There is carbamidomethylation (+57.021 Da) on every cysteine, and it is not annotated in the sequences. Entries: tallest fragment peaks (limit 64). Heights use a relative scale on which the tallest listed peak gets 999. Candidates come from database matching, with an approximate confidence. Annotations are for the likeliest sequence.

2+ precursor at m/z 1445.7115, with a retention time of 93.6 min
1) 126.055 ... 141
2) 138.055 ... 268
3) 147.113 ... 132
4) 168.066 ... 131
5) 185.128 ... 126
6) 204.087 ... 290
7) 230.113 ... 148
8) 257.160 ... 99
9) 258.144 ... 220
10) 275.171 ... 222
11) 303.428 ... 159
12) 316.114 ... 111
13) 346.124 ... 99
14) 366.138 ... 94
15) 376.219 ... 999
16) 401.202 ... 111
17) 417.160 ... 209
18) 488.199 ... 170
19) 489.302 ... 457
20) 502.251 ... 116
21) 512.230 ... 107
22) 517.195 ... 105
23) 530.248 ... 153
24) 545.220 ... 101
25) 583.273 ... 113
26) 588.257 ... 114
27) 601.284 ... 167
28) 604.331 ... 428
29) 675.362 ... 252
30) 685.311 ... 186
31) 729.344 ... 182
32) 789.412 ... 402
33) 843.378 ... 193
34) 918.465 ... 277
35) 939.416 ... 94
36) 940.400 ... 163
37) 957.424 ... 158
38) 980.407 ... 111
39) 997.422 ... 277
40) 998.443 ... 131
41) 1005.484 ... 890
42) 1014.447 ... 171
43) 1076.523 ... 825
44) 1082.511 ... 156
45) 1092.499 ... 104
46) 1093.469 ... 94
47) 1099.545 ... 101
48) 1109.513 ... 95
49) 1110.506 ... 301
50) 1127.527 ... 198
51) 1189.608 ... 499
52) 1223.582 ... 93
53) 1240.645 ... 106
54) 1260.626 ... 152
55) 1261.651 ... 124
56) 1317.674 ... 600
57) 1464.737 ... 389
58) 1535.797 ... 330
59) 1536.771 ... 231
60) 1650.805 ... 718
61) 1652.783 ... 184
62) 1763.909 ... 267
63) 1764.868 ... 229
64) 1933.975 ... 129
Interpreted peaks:
y1 +K: 147.11
y2 +Q: 275.17
y3 +T: 376.22
y4 +I: 489.30
y5 +D: 604.33
y6 +A: 675.36
y7 +N: 789.41
y8 +E: 918.47
y9 +S: 1005.48
y10 +A: 1076.52
y11 +L: 1189.61
y12 +A: 1260.63
y13 +G: 1317.67
y14 +F: 1464.74
y15 +A: 1535.80
y16 +D: 1650.81
y17 +I: 1763.91
y19 +GL: 1933.98
b2 +LA: 185.13
b4 +TD: 401.20
b5 +E: 530.25
b6 +A: 601.28
b7 +Q: 729.34
b8 +N: 843.38
b9 +N: 957.42
b10 +G: 1014.45
b11 +L: 1127.53
y2-H2O: 257.16
y2-NH3: 258.14
b5-H2O: 512.23
b6-H2O: 583.27
b9-H2O: 939.42
b9-NH3: 940.40
b10-NH3: 997.42
b11-H2O: 1109.51
b11-NH3: 1110.51
b12-NH3: 1223.58
a5: 502.25
a11: 1099.55
internal TQ: 230.11
internal DEA: 316.11
internal TDE: 346.12
internal ATDE: 417.16
Interpretation: LATDEAQNNGLIDAFGALASENADITQK - 99%
Modifications: none | Elemental formula: C122H196N34O47 | Monoisotopic mass: 2889.3992 Da | Backbone bonds with an ion: 25 of 27 | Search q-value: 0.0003 | Protein: Calcium-activated chloride channel regulator 4A (Clca4a, Q6Q473) | Protein positions: 460-487 | Taxon: Mus musculus | Order not shown by the fragments: L1-A2, T3-D4

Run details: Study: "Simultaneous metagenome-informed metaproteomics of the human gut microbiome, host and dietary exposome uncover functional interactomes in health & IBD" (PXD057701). The study's record names Homo sapiens and Mus musculus. Digest: trypsin. How were the ions fragmented? By HCD.